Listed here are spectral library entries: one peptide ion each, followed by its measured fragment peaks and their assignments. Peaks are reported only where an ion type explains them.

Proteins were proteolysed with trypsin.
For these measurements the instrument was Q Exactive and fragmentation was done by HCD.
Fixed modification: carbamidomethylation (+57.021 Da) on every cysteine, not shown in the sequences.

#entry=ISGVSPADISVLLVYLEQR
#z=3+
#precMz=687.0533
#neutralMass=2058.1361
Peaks
* 158.092 <7> "y1-17"
* 173.128 <16> "a2"
* 175.119 <32> "y1"
* 183.113 <8> "b2-18"
* 185.165 <15> "int(VL-28)"
* 199.180 <10> "int(LL-28)"
* 201.123 <25> "b2"
* 213.159 <10> "int(VL)"
* 215.139 <13> "int(LE-28)"
* 227.175 <9> "int(LL)"
* 229.118 <6> "int(DI)"
* 240.098 <8> "int(EQ-18)"
* 240.134 <13> "b3-18"
* 243.134 <10> "int(LE)"
* 258.109 <7> "int(EQ)"
* 258.145 <10> "b3"
* 284.124 <26> "int(PAD)"
* 286.152 <7> "y2-17"
* 303.178 <37> "y2"
* 329.218 <14> "a4"
* 357.214 <8> "b4"
* 371.156 <16> "int(SPAD)"
* 397.208 <14> "int(PADI)"
* 432.220 <30> "y3"
* 444.247 <8> "b5"
* 484.241 <14> "int(PADIS)"
* 545.304 <38> "y4"
* 612.334 <7> "b7"
* 708.367 <100> "y5"
* 727.362 <17> "b8"
* 807.435 <81> "y6"
* 840.446 <8> "b9"
* 909.466 <28> "b10-18"
* 920.520 <61> "y7"
* 927.478 <7> "b10"
* 1008.539 <11> "b11-18"
* 1026.546 <18> "b11"
* 1033.604 <36> "y8"
* 1139.625 <8> "b12"
* 1140.635 <9> "b12 M+1"
* 1219.703 <17> "y10"
$$$$
Confidence: 99%

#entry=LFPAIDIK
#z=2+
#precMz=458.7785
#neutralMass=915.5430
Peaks
* 70.066 <37> "immonium P"
* 84.081 <15> "immonium K-17"
* 86.097 <100> "immonium L/I"
* 120.081 <70> "immonium F"
* 129.102 <16> "y1-18"
* 130.086 <6> "y1-17"
* 141.102 <8> "int(PA-28)"
* 147.113 <19> "y1"
* 169.097 <20> "int(PA)"
* 233.164 <51> "a2"
* 242.186 <3> "y2-18"
* 260.196 <31> "y2"
* 261.159 <8> "b2"
* 282.180 <5> "int(PAI)"
* 300.155 <4> "int(AID)"
* 328.702 <15> "y6(2+)"
* 375.223 <6> "y3"
* 397.207 <42> "int(PAID)"
* 488.307 <5> "y4"
* 510.291 <5> "int(PAIDI)"
* 559.344 <8> "y5"
* 656.396 <24> "y6"
$$$$
Confidence: 99%

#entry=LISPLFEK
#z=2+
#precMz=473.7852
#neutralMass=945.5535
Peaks
* 70.066 <11> "immonium P"
* 84.045 <3> "immonium E-18"
* 84.081 <8> "immonium K-17"
* 86.097 <100> "immonium L/I"
* 102.055 <3> "immonium E"
* 120.081 <5> "immonium F"
* 129.102 <14> "y1-18"
* 130.086 <2> "y1-17"
* 147.113 <4> "y1"
* 157.097 <2> "int(SP-28)"
* 183.149 <4> "int(PL-28)"
* 185.092 <2> "int(SP)"
* 199.180 <34> "a2"
* 201.123 <2> "int(IS)"
* 211.144 <4> "int(PL)"
* 227.175 <8> "b2"
* 258.145 <2> "y2-18"
* 276.155 <2> "y2"
* 277.118 <1> "int(FE)"
* 280.165 <2> "int(ISP-18)"
* 298.176 <5> "int(ISP)"
* 317.184 <2> "y5(2+)"
* 358.212 <1> "int(PLF)"
* 423.223 <6> "y3"
* 445.245 <2> "int(SPLF)"
* 487.256 <1> "int(PLFE)"
* 536.307 <2> "y4"
* 633.360 <4> "y5"
* 702.381 <1> "y6-18"
* 720.392 <14> "y6"
* 833.476 <2> "y7"
$$$$
Confidence: 99%